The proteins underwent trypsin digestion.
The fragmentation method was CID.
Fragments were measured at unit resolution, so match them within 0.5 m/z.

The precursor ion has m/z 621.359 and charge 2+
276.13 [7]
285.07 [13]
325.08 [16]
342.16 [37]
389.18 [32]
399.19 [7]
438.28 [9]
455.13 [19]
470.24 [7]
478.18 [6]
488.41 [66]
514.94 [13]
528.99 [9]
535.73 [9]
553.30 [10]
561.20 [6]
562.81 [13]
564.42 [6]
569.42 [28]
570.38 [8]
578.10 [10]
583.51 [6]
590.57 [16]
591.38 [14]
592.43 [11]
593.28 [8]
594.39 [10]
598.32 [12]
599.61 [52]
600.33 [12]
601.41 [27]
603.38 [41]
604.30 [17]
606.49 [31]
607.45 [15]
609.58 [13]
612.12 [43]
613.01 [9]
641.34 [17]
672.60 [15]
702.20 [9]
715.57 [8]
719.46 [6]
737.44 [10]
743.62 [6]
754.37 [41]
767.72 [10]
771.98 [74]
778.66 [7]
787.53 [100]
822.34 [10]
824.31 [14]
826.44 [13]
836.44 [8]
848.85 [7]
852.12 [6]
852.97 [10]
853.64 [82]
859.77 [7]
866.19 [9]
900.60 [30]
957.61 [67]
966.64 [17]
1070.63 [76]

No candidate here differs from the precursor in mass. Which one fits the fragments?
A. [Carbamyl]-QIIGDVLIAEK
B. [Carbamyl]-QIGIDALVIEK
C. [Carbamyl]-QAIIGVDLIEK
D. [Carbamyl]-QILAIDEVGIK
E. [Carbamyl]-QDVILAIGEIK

B, namely [Carbamyl]-QIGIDALVIEK.

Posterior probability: 90%
Peak labels:
787.53: y7
853.64: b8
1070.63: y10
957.61: y9
488.41: y4
612.12: precursor-H2O^2+
754.37: b7
342.16: b3
389.18: y3
900.60: y8
601.41: y5
966.64: b9
641.34: b6
672.60: y6
285.07: b2
737.44: b7-NH3
553.30: b5-NH3
438.28: b4-NH3
836.44: b8-NH3
276.13: y2
583.51: y5-H2O